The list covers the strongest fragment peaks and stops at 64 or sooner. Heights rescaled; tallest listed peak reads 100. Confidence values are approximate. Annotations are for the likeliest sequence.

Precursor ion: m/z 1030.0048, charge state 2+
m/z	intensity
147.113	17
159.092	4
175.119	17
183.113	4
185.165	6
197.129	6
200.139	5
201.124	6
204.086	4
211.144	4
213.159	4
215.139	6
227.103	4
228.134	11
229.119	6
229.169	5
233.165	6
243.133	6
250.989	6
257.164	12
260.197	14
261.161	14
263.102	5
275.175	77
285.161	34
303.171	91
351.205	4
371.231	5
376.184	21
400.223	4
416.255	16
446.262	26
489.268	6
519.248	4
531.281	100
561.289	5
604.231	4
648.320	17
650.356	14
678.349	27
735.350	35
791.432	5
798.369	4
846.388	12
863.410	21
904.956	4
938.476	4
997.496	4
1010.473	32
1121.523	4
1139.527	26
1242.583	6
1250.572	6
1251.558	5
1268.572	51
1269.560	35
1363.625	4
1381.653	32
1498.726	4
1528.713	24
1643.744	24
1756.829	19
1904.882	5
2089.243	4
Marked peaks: y1+ +K 147.113, y2+ +I 260.197, y4+ +GE 446.262, y5+ +D 561.289, y6+ +S 648.320, y7+ +S 735.350, y8+ +Q 863.410, y9+ +F 1010.473, y10+ +E 1139.527, y11+ +E 1268.572, y12+ +L 1381.653, y13+ +F 1528.713, y14+ +D 1643.744, y15+ +L 1756.829, b2+ +(ac)-LF 303.171, b3+ +L 416.255, b4+ +D 531.281, b5+ +F 678.349, b6+ +L 791.432, b12+ 1498.726, y3-H2O+ 371.231, y8-NH3+ 846.388, y10-H2O+ 1121.523, y12-H2O+ 1363.625, b2-H2O+ 285.161, a2+ 275.175, a5+ 650.356, int LD-CO 201.124, int LE-CO 215.139, int LD 229.119, int FL-CO 233.165, int LE 243.133, int FL 261.161, int DF 263.102, int FLD 376.184, int LDFL 489.268, int FLEE 519.248
Possible sequences:
  (ac)-LFLDFLEEFQSSDGEIK, fairly confident
PTMs: acetylation on the N-terminus; Formula: C95H139N19O32; Intensity explained: 82%; Backbone bonds with an ion: 14 of 16; Protein: DNA replication licensing factor MCM6 (MCM6, Q14566); Position in protein: 29-45; Measured neutral mass: 2057.995 Da; Order taken from the database: L1-F2, G14-E15

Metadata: Sampled organism(s): Homo sapiens. Protease: trypsin. Acquired on Q Exactive Plus with HCD.